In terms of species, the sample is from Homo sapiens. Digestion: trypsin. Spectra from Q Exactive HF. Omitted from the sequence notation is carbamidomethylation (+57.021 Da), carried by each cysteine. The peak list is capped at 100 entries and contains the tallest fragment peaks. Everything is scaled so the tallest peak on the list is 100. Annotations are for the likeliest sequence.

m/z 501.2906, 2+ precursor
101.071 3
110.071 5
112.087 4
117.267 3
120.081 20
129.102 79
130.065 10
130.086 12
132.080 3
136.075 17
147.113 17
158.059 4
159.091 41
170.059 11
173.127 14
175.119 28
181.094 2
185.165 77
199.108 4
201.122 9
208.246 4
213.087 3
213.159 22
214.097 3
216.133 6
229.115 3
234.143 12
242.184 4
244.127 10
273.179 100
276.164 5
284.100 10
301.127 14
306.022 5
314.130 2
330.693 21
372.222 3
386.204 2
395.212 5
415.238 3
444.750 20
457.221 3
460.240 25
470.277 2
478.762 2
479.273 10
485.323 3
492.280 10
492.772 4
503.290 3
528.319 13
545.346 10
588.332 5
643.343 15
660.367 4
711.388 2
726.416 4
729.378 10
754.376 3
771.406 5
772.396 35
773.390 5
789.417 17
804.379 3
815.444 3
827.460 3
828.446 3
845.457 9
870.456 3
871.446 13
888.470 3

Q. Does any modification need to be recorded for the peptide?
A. The answer is no.

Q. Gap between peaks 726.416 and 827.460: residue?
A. Measured gap 101.044 versus residue mass 101.048: a match to threonine (T).

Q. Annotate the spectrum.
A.
175.119: y1 +R
276.164: y2 +T
545.346: y4 +LR
273.179: y4^2
660.367: y5 +D
330.693: y5^2
789.417: y6 +E
395.212: y6^2
444.750: y7^2 +V
213.159: b2 +LV
457.221: b4 +ED
726.416: b6 +LR
827.460: b7 +T
415.238: y3-NH3
528.319: y4-NH3
643.343: y5-NH3
771.406: y6-H2O
772.396: y6-NH3
386.204: y6-H2O^2
871.446: y7-NH3
185.165: a2
492.280: precursor-H2O^2
492.772: precursor-NH3^2
112.087: immonium R-NH3

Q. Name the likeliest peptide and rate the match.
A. LVEDLRTR [firm]

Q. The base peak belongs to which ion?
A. m/z 273.179 is assigned as y4^2, that is, the last 4 residues (LRTR), charge 2+.

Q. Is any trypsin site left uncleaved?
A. Yes: after R6 (1 in all).